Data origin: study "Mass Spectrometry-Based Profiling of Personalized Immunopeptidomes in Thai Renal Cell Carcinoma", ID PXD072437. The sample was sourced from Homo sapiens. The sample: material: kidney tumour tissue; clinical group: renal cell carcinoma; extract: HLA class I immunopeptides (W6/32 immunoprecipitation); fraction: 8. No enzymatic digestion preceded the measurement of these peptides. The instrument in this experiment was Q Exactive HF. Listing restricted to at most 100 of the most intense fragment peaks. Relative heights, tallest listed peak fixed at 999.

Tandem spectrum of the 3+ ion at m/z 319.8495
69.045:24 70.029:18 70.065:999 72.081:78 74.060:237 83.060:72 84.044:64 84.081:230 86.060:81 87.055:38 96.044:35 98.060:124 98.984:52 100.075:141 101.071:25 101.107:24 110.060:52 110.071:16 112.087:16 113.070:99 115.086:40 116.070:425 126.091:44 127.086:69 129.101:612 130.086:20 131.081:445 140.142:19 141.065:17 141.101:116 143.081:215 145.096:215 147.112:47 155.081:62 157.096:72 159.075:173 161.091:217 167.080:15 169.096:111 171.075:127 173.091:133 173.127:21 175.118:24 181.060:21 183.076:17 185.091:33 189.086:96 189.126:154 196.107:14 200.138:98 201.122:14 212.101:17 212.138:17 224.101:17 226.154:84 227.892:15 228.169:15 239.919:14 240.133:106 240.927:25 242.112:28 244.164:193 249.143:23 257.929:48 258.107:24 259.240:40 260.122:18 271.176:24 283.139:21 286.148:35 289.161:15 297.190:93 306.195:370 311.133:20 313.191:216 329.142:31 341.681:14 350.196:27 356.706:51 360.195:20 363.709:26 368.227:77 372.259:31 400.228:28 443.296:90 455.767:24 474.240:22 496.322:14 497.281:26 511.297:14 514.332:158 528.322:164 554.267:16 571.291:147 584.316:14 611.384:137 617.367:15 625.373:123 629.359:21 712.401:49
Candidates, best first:
* STSAPAAKPK, very strong, 99%
Modifications: none; Intensity explained: 46%; Backbone bonds with an ion: 7 of 9; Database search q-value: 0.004; Protein: Histone H1.0 (H1-0, P07305); Protein's organism: Homo sapiens; Neutral mass: 956.527 Da
Interpreted peaks:
147.112: y1
74.060: y1 2+
244.164: y2
372.259: y3
443.296: y4
514.332: y5
611.384: y6
306.195: y6 2+
189.086: b2
129.101: y1-H2O
130.086: y1-NH3
226.154: y2-H2O
171.075: b2-H2O
258.107: b3-H2O
329.142: b4-H2O
161.091: a2
240.133: internal-APA
242.112: internal-TSA-H2O
260.122: internal-TSA
271.176: internal-AAK
297.190: internal-AKP
368.227: internal-PAAK
70.065: Imm-P
84.081: Imm-K-NH3
101.107: Imm-K